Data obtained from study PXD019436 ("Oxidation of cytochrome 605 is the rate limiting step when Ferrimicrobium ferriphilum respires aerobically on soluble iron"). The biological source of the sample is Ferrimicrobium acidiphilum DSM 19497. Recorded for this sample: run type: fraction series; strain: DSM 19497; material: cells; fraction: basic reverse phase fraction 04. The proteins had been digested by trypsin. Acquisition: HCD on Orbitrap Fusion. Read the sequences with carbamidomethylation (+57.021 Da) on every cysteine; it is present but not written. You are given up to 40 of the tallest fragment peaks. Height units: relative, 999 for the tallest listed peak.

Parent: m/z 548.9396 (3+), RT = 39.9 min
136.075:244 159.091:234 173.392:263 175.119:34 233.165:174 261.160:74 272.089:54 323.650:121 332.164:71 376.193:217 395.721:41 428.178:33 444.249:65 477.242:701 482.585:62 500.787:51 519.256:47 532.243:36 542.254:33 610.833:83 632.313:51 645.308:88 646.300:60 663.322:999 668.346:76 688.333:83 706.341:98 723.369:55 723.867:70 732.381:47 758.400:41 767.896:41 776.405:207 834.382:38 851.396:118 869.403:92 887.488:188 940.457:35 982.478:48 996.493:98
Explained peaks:
175.119 → y1
477.242 → y4
663.322 → y5
332.164 → y5++
776.405 → y6
996.493 → y8
261.160 → b2
706.341 → b7
869.403 → b8
645.308 → y5-H2O
646.300 → y5-NH3
323.650 → y5-NH3++
758.400 → y6-H2O
532.243 → b5-H2O
688.333 → b7-H2O
851.396 → b8-H2O
233.165 → a2
136.075 → imm. Y
159.091 → imm. W
Proposed peptide: FLDSSVGYLWTSNR, 0.99
Formula: C75H109N19O23; Theoretical neutral mass: 1643.7944 Da; Matched intensity: 69%; Backbone bonds with an ion: 7 of 13; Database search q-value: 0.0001; Organism: Ferrimicrobium acidiphilum; Order not fixed by the main ion series: F1-L2, D3-V6, T11-N13